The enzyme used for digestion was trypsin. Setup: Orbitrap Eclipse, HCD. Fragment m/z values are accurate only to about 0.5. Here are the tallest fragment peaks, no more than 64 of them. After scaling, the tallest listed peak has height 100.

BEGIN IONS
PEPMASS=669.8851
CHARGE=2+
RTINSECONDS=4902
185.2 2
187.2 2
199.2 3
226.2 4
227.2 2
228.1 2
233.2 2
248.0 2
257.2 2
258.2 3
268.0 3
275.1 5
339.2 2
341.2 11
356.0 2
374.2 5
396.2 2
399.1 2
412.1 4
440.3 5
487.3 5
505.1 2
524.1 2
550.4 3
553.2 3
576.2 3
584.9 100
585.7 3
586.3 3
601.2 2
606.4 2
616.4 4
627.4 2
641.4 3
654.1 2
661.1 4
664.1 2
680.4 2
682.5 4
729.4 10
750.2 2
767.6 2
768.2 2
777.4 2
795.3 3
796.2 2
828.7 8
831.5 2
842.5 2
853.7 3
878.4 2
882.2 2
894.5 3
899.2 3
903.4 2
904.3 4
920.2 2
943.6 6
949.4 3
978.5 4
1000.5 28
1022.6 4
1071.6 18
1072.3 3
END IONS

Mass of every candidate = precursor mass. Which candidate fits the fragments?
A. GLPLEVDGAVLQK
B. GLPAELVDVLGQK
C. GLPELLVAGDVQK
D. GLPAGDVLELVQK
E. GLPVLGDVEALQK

Select D (GLPAGDVLELVQK). In terms of matched b and y ions, the counts are 6 for A, 10 for B, 6 for C, 14 for D and 5 for E.

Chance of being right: 99%
Fragment ions: 584.9 = y11²⁺, 1000.5 = y9, 1071.6 = y10, 729.4 = y6, 828.7 = y7, 943.6 = y8, 374.2 = y3, 487.3 = y4, 275.1 = y2, 616.4 = y5, 641.4 = y12²⁺, 258.2 = y2-NH3, 257.2 = y2-H2O, 396.2 = b5, 339.2 = b4